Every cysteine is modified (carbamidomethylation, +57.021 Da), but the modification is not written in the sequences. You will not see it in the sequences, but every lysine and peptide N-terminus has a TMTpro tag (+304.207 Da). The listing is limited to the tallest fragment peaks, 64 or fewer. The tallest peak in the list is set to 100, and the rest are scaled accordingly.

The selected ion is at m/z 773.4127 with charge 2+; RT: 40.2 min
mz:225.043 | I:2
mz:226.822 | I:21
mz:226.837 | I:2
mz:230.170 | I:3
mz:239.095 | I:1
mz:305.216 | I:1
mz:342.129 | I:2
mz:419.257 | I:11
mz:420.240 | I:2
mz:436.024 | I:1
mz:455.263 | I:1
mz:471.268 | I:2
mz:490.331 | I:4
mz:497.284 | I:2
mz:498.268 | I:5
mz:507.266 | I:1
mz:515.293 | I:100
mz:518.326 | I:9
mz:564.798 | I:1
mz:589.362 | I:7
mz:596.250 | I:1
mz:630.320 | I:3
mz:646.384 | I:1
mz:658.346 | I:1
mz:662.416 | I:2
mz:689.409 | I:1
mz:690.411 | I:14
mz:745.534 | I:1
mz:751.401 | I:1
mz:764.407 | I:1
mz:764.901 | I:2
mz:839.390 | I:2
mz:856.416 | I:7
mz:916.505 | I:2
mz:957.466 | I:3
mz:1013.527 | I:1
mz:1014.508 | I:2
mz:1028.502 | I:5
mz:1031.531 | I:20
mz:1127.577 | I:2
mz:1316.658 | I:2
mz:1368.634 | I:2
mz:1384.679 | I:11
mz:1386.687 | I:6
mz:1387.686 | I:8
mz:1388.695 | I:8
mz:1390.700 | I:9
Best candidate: NVATPEDPATAR [99%]
Modifications: only the fixed ones
Calculated mass: 1544.8119 Da
Mass error: -0.7 ppm
Share of listed intensity explained: 69%
Backbone bonds with an ion: 6 of 11
Source protein: Alkane 1-monooxygenase (Bd2197, Q6ML25)
Location: 151-162
Protein's organism: Bdellovibrio bacteriovorus
Ion assignments:
305.216  tag ion
342.129  int. PED
419.257  b1
490.331  a2
497.284  y5-H2O
498.268  y5-NH3
515.293  y5
518.326  b2
589.362  b3
630.320  y6
662.416  a4
690.411  b4
764.407  precursor-H2O++
764.901  precursor-NH3++
839.390  y8-NH3
856.416  y8
916.505  b6
957.466  y9
1013.527  b7-H2O
1014.508  b7-NH3
1028.502  y10
1031.531  b7
1127.577  y11

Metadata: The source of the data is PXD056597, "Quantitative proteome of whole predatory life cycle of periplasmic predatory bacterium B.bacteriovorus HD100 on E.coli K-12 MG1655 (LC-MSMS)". Taxonomy: Bdellovibrio bacteriovorus HD100. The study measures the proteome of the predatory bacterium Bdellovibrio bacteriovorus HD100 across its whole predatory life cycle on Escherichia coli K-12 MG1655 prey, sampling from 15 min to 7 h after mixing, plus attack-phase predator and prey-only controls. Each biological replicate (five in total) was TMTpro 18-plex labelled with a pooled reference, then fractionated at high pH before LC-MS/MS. Sample conditions: strain: HD100 and K-12 MG1655; material: cell pellet; genotype: wild type; medium: Ca/HEPES buffer. Protease for the digest: trypsin. Instrument for these spectra: Orbitrap Fusion Lumos.